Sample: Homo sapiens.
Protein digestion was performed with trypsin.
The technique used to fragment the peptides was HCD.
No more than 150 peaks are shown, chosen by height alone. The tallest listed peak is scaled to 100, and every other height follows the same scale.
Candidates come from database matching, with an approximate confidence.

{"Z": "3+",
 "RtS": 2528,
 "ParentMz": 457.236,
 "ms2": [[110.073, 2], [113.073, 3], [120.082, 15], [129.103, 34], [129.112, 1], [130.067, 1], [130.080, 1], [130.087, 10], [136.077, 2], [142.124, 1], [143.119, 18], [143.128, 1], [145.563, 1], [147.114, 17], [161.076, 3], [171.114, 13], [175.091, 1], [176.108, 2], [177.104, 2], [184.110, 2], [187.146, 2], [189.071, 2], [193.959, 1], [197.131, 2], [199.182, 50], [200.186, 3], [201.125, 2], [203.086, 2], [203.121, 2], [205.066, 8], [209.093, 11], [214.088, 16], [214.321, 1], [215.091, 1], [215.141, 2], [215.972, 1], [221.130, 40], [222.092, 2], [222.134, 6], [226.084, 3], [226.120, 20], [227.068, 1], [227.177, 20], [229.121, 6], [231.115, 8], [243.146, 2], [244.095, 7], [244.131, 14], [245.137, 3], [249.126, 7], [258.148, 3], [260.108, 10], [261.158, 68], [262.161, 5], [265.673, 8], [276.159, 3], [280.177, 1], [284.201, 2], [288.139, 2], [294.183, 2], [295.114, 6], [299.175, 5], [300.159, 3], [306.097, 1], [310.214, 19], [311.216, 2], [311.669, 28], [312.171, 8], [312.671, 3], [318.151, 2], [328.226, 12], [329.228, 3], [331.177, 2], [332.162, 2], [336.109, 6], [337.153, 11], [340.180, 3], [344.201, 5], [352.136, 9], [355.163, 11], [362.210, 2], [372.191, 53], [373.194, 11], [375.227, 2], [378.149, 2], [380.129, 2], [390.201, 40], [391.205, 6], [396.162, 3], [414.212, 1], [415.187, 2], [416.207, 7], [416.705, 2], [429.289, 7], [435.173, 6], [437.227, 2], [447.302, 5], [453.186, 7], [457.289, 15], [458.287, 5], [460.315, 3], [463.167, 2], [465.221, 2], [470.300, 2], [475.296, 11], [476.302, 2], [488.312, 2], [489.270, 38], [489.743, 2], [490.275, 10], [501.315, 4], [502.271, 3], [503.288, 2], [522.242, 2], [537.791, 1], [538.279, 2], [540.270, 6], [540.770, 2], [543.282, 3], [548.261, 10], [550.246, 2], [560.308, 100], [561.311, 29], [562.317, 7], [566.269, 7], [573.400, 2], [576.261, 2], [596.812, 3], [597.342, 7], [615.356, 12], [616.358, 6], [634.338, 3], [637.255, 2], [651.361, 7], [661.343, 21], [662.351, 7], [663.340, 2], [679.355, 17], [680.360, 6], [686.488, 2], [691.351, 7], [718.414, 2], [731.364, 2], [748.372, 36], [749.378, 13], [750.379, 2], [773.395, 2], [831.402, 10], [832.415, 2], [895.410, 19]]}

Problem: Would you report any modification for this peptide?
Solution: Yes. On the peptide: oxidation on M5.

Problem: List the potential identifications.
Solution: LLTFM(ox)GMAVENK (confidence 99%)

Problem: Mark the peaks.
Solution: 120.082 (immonium F) | 129.103 (y1-H2O) | 130.087 (y1-NH3) | 143.119 (int AV-CO) | 147.114 (y1) | 161.076 (int GM-CO) | 171.114 (int AV) | 175.091 (int MA-CO) | 187.146 (int LT-CO) | 189.071 (int GM) | 197.131 (int LT-H2O) | 199.182 (a2) | 200.186 (a2 isotope) | 201.125 (int VE-CO) | 203.086 (int MA) | 205.066 (int M(ox)G) | 215.141 (int LT) | 221.130 (int TF-CO) | 222.134 (int TF-CO isotope) | 226.084 (int EN-H2O) | 227.177 (b2) | 229.121 (int VE) | 231.115 (int TF-H2O) | 243.146 (y2-H2O) | 244.095 (int EN) | 244.131 (y2-NH3) | 245.137 (y2-NH3 isotope) | 249.126 (int TF) | 260.108 (int GMA) | 261.158 (y2) | 262.161 (y2 isotope) | 295.114 (int FM(ox)) | 300.159 (int AVE) | 310.214 (b3-H2O) | 311.216 (b3-H2O isotope) | 328.226 (b3) | 329.228 (b3 isotope) | 336.109 (int M(ox)GM) | 344.201 (int LTF-H2O) | 352.136 (int FM(ox)G) | 362.210 (int LTF) | 372.191 (y3-H2O) | 373.194 (y3-H2O isotope) | 378.149 (int TFM(ox)-H2O) | 390.201 (y3) | 391.205 (y3 isotope) | 396.162 (int TFM(ox)) | 447.302 (a4) | 453.186 (int TFM(ox)G) | 475.296 (b4) | 476.302 (b4 isotope) | 489.270 (y4) | 490.275 (y4 isotope) | 543.282 (y5-NH3) | 560.308 (y5) | 561.311 (y5 isotope) | 562.317 (y5 2nd isotope) | 615.356 (b6-CH4SO) | 616.358 (b6-CH4SO isotope) | 651.361 (a6) | 661.343 (b6-H2O) | 662.351 (b6-H2O isotope) | 679.355 (b6) | 680.360 (b6 isotope) | 691.351 (y6) | 748.372 (y7) | 749.378 (y7 isotope) | 750.379 (y7 2nd isotope) | 895.410 (y8)

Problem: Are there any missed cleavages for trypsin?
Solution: There are none.

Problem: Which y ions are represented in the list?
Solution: y1, y2, y3, y4, y5, y6, y7 and y8.

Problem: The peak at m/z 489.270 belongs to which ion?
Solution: m/z 489.270: y4, the last 4 residues (VENK), charge 1+.

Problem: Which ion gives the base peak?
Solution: Ion: y5. m/z: 560.308. Corresponds to the last 5 residues (AVENK), charge 1+.